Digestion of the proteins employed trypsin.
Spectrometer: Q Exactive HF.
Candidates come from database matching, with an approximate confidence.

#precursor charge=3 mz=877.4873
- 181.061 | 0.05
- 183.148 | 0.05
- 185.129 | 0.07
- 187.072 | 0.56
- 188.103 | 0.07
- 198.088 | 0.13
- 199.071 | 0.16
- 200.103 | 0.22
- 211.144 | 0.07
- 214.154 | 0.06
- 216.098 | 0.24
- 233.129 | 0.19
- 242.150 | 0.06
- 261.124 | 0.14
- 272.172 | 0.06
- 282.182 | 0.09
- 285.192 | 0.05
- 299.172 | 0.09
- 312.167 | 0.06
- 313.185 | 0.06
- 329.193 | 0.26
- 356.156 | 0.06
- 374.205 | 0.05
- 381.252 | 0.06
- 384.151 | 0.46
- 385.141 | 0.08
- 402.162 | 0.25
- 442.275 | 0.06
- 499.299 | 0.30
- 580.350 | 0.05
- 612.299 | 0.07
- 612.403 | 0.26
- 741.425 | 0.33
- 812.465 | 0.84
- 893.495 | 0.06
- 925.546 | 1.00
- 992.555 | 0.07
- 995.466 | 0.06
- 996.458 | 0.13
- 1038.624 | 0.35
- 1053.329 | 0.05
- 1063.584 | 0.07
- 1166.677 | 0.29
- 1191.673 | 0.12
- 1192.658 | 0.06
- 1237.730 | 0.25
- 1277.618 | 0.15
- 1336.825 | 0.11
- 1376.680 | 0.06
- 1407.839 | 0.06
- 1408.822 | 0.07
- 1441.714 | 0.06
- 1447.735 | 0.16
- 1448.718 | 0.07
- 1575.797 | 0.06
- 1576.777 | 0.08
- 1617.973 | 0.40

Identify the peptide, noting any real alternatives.
  QSGEPYITHPLAVAQILAELGLGPR (good)

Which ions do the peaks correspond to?
183.148 = int PL-CO, 185.129 = int LA, 187.072 = int GE, 188.103 = a2, 198.088 = b2-H2O, 199.071 = b2-NH3, 200.103 = int AQ, 211.144 = int PL, 214.154 = int QI-CO, 216.098 = b2, 233.129 = int PY-CO, 242.150 = int QI, 261.124 = int PY, 272.172 = y2, 282.182 = int PLA, 299.172 = int VAQ, 312.167 = y3-NH3, 313.185 = int AQI, 329.193 = y3, 374.205 = int PYI, 381.252 = int PLAV, 384.151 = b4-H2O, 385.141 = b4-NH3, 402.162 = b4, 442.275 = y4, 499.299 = y5, 612.299 = b11++, 741.425 = y7, 812.465 = y8, 925.546 = y9, 995.466 = b9-H2O, 996.458 = b9-NH3, 1038.624 = y10, 1166.677 = y11, 1237.730 = y12, 1277.618 = b12-NH3, 1376.680 = b13-NH3, 1407.839 = y14, 1447.735 = b14-NH3, 1575.797 = b15-NH3, 1617.973 = y16